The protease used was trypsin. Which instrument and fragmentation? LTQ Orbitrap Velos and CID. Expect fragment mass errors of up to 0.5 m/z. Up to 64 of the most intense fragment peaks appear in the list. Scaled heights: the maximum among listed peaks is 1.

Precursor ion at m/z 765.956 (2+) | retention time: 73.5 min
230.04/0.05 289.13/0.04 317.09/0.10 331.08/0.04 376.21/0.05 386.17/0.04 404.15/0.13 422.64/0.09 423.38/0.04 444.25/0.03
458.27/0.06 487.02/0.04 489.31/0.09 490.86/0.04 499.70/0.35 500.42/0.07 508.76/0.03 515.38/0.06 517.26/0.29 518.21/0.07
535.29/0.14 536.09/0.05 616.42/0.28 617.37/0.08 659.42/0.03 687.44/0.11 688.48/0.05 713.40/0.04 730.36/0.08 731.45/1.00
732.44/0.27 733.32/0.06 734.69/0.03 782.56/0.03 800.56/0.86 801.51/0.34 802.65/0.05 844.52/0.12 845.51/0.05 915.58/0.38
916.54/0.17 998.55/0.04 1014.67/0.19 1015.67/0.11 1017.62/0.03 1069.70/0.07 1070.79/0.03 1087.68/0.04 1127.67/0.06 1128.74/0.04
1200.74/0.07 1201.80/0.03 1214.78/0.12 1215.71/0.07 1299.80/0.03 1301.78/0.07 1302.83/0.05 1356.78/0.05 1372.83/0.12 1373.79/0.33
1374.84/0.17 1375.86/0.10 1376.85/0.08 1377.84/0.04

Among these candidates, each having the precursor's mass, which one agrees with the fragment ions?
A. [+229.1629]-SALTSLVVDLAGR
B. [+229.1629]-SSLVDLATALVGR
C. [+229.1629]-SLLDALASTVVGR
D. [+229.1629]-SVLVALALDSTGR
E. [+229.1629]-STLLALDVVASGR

B fits best.

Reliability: very strong, 99%
Peak labels: 731.45 [b5]; 800.56 [y8]; 915.58 [y9]; 801.51 [y8 13C]; 517.26 [b3]; 616.42 [y6 or b4]; 732.44 [b5 13C]; 1014.67 [y10]; 916.54 [y9 13C]; 404.15 [b2]; 1214.78 [y12]; 844.52 [b6]; 687.44 [y7]; 1015.67 [y10 13C]; 317.09 [b1]; 489.31 [a3]; 1069.70 [b9-H2O]; 1215.71 [y12 13C]; 518.21 [b3 13C]; 1200.74 [b10]; 1127.67 [y11]; 515.38 [y5]; 458.27 [y9^2]; 376.21 [a2]; 1356.78 [b12]; 688.48 [y7 13C]; 845.51 [b6 13C]; 1087.68 [b9]; 1128.74 [y11 13C]; 386.17 [b2-H2O]; 713.40 [b5-H2O]; 998.55 [b8-H2O]; 1070.79 [b9-H2O 13C]; 444.25 [y4]; 1201.80 [b10 13C]; 782.56 [y8-H2O]; 1299.80 [b11]